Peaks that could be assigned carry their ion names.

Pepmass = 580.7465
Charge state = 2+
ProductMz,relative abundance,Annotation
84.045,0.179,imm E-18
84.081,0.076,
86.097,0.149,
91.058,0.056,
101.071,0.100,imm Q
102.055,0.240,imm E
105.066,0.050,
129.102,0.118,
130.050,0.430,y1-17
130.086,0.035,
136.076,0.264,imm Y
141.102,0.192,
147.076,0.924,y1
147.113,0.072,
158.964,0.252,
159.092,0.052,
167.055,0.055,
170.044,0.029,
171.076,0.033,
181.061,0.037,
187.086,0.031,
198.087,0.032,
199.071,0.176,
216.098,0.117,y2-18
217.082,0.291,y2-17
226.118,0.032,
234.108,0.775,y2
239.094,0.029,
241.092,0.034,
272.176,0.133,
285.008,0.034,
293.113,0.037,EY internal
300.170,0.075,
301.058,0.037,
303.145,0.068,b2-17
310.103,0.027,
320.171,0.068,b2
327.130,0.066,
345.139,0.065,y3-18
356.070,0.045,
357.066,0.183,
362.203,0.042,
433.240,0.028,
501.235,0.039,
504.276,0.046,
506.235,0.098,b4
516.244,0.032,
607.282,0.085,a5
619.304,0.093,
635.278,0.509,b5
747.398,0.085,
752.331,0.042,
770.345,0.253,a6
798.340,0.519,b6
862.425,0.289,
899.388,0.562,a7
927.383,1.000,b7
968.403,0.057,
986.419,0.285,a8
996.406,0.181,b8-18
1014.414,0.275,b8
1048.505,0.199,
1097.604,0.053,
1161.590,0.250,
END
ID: YRGEEYESQ
Estimated probability: 99%
Formula: C49H69N13O20 | Explained intensity: 68% | Bonds covered: 6 of 8 | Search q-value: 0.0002 | Taxon: Nitrososphaera viennensis

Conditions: Sample source (organism): Nitrososphaera viennensis EN76. Recorded for this sample: strain: EN76; material: membrane fraction; medium: freshwater medium with ammonium chloride and pyruvate; setting: continuous bioreactor culture; extract: n-dodecyl-beta-D-maltoside solubilised membrane proteins, gel bands. Enzymatic digestion was performed using trypsin. Note that the instrument was Q Exactive HF. Peaks come from MaxQuant's processed lists, in which most multiply charged fragments are given as 1+.